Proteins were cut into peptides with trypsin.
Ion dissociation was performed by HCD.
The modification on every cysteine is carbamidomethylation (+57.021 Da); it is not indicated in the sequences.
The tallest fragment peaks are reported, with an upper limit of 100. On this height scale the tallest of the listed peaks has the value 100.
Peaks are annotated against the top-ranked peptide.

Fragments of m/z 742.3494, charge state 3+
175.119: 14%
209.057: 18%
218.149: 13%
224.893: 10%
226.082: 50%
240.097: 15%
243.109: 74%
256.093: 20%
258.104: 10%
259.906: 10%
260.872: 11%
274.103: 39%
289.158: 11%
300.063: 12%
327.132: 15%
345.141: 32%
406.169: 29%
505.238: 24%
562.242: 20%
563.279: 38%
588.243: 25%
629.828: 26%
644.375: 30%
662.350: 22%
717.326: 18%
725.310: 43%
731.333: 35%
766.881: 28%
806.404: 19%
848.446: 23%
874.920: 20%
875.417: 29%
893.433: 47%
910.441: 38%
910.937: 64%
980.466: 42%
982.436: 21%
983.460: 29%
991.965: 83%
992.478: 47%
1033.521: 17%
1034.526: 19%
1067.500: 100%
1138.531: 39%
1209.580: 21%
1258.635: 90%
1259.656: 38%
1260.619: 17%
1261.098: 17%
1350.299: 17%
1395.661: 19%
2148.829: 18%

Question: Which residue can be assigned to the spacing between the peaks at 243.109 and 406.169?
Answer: The peaks are 163.060 apart, matching tyrosine (Y) with residue mass 163.063.

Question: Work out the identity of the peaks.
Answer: 218.149 -> y2, 226.082 -> b2-NH3, 243.109 -> b2, 406.169 -> b3, 563.279 -> y6, 588.243 -> b10-NH3²⁺, 629.828 -> y13²⁺, 662.350 -> y7, 766.881 -> y15²⁺, 848.446 -> y9, 874.920 -> y17²⁺, 875.417 -> b16²⁺, 910.441 -> y18²⁺, 910.937 -> y18²⁺ iso1, 983.460 -> y19-NH3²⁺, 991.965 -> y19²⁺, 1033.521 -> y11, 1034.526 -> y11 iso1, 1258.635 -> y13

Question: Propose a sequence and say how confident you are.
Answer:
* NQYASEHHPQNASVVSNGSAK, near certain, 99%

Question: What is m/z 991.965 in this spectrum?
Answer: You are looking at y19²⁺ at m/z 991.965, which corresponds to the last 19 residues (YASEHHPQNASVVSNGSAK), charge 2+.

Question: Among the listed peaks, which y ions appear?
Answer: y2, y6, y7, y9, y11, y13, y15, y17, y18 and y19.